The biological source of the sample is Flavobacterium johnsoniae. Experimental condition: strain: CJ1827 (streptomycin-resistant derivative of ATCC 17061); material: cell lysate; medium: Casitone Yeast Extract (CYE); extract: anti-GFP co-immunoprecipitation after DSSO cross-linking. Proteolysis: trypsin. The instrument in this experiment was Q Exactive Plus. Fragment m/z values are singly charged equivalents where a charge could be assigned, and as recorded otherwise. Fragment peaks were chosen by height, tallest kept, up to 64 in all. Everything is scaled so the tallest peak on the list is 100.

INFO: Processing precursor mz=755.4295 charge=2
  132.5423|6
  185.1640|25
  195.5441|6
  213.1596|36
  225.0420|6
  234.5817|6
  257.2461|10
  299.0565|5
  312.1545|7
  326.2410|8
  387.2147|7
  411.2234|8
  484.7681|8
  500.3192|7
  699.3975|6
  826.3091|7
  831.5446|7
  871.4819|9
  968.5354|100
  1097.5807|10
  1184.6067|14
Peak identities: y7 699.3975, y9 871.4819, y10 968.5354, y10^2+ 484.7681, y11 1097.5807, y12 1184.6067, b2 213.1596, b3 326.2410, a2 185.1640, internal-ITN[Ammonia-loss] 312.1545
Rank 1: VILSEPATITN[Ammonia-loss]AAVK
Confidence: 35%
Also possible: anything else (confidence 65%)
Precursor neutral mass: 1508.844 Da